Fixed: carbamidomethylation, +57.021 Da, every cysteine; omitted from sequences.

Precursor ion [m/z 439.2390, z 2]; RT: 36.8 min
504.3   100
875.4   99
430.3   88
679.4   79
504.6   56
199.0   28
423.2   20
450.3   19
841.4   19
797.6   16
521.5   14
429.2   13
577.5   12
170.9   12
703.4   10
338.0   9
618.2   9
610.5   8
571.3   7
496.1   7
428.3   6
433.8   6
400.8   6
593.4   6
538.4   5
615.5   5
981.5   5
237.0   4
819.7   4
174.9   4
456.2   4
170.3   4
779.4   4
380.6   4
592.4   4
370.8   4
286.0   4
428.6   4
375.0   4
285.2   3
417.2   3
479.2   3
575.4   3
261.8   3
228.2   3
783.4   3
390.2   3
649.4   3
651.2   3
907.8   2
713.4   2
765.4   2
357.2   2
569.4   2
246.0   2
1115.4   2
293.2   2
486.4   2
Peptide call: VVSAAFQR
P(correct): 0.99
Formula: C39H64N12O11; Calculated monoisotopic mass: 876.4818 Da; Explained intensity: 46%; Cleavages seen: 5 of 7; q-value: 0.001; From protein: Formylmethanofuran dehydrogenase subunit E domain-containing protein (dnm_057670, A0A975BRF3); Location: 36-43; Taxon: Desulfonema magnum
Annotation:
m/z 450.3: y3
m/z 521.5: y4
m/z 592.4: y5
m/z 679.4: y6
m/z 199.0: b2
m/z 357.2: b4
m/z 428.3: b5
m/z 703.4: b7
m/z 285.2: y2-H2O
m/z 504.3: y4-NH3
m/z 430.3: prec-H2O++

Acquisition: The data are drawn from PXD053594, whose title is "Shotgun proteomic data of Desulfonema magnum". Derived from Desulfonema magnum str. Montpellier. Experimental condition: material: cells; medium: succinate; extract: whole-cell lysate, in-solution tryptic digest (shotgun). Enzyme used for proteolysis: trypsin. Tandem mass spectra were obtained on Bruker Daltonics amaZon series. Expect fragment mass errors of up to 0.5 m/z.